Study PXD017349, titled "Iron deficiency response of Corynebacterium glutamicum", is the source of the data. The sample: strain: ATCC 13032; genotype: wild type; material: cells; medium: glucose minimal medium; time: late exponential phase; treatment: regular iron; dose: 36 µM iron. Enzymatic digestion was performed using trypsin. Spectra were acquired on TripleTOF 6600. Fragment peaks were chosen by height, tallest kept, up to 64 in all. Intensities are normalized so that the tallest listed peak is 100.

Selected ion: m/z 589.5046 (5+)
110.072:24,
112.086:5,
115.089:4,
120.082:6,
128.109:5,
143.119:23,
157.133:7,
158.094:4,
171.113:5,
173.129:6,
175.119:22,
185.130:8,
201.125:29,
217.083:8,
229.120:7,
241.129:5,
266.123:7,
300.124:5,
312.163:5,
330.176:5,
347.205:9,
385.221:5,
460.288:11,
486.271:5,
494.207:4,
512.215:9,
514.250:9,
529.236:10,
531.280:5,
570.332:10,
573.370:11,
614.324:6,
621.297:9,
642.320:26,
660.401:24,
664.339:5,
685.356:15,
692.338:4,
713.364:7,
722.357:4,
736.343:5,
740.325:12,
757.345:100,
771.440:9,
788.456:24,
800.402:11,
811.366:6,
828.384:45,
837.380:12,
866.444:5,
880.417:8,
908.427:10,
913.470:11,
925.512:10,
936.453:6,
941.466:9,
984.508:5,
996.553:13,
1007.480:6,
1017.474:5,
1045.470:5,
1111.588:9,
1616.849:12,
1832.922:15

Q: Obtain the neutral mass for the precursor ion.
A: By the relation M = (m/z − 1.00728) × 5, M is 2942.487 Da.

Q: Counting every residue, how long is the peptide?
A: It has 26 residues.

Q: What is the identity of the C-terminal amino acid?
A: It is arginine (R).

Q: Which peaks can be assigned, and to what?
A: 110.072 imm H, 112.086 imm R-NH3, 120.082 imm F, 143.119 internal AV-CO, 157.133 internal AL-CO, 158.094 y(1)-NH3, 171.113 internal AV, 175.119 y(1), 185.130 internal AL, 201.125 a(2), 217.083 internal TD, 229.120 b(2), 266.123 internal HQ, 330.176 y(3)-NH3, 347.205 y(3), 385.221 b(3), 460.288 y(4), 529.236 internal REQD, 573.370 y(5), 614.324 a(5), 642.320 b(5), 660.401 y(6), 664.339 b(12)^2+, 740.325 b(6)-NH3, 757.345 b(6), 771.440 y(7)-NH3, 788.456 y(7), 800.402 y(14)-NH3^2+, 811.366 b(7)-NH3, 828.384 b(7), 866.444 y(15)^2+, 913.470 a(8), 925.512 y(8), 941.466 b(8), 996.553 y(9), 1111.588 b(10), 1616.849 y(14), 1832.922 b(16)

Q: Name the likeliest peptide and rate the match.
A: DLREQDALAVTDTTFRDAHQSLLATR (confidence 0.99)

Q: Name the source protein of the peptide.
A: Pyruvate carboxylase (Cgl0689, H7C7K2), residues 527 to 552.

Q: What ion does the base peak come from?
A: m/z 757.345 is identified as b(6), representing the first 6 residues (DLREQD), charge 1+.

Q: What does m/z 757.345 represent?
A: For m/z 757.345, the assignment is b(6): the first 6 residues (DLREQD), charge 1+.

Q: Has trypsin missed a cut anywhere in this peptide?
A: 2 (after R3 and R16).